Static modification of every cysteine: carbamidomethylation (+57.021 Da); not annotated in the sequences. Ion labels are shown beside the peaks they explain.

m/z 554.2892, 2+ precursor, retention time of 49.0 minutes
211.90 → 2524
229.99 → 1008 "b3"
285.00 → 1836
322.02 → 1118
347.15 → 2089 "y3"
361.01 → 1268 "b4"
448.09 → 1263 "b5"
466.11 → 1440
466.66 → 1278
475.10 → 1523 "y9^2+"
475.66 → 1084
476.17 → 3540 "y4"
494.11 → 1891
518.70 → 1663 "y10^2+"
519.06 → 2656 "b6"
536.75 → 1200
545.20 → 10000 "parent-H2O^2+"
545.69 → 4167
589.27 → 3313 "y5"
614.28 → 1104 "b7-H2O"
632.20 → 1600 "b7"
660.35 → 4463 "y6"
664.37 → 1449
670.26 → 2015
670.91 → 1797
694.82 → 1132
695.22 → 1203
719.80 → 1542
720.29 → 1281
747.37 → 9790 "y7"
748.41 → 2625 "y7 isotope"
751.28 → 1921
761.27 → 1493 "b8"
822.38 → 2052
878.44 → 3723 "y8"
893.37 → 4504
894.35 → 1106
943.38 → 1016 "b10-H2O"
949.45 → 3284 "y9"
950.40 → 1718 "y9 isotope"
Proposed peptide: ASAMSAIESIK (0.99)
PTMs: none; Formula: C46H82N12O17S; Theoretical neutral mass: 1106.5642 Da; Precursor mass error: -0.3 ppm; Backbone bonds with an ion: 8 of 10; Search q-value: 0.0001; Order taken from the database: S9-K11

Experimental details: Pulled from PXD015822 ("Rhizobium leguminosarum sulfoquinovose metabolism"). The sample derives from Rhizobium cf. leguminosarum. Sample details: material: whole cell lysate; treatment: sulfoquinovose. Proteolysis was carried out with trypsin. The instrument in this experiment was LTQ Orbitrap Elite; ions were fragmented by CID. MS2 resolution: low (0.5 m/z tolerance).